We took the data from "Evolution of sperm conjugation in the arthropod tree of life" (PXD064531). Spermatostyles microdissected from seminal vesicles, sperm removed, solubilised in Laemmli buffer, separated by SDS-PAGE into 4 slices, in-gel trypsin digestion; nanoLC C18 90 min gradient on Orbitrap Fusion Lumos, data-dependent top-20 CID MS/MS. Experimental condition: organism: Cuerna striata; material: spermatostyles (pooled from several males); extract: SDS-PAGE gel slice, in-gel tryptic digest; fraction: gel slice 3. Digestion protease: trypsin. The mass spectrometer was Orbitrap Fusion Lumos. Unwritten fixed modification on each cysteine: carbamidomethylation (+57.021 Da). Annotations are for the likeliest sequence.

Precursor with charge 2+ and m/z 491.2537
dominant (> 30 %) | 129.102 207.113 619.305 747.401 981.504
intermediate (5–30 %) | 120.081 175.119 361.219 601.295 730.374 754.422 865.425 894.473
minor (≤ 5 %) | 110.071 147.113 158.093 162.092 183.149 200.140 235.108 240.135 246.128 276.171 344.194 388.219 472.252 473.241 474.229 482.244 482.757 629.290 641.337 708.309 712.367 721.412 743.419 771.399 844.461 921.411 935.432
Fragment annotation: {"imm. F": 120.081, "y1-NH3": 158.093, "y1": 175.119, "a2": 207.113, "b2": 235.108, "int FK": 276.171, "y3-NH3": 344.194, "y3": 361.219, "y4-H2O": 472.252, "y4-NH3": 473.241, "parent-H2O++": 482.244, "y5-H2O": 601.295, "y5": 619.305, "y6-NH3": 730.374, "y6": 747.401, "y7": 894.473, "parent": 981.504}
Proposed peptides: {"SFKEESVR": 0.99}
Modifications: none
Chemical formula: C42H68N12O15
Mass error: +0.1 ppm
Share of listed intensity explained: 79%
Bond coverage: 5 of 7
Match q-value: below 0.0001
Protein: Dynein regulatory complex subunit 4 (g.20237, A0A1B6FRT5)
Location: 172-179
Precursor neutral mass: 980.493 Da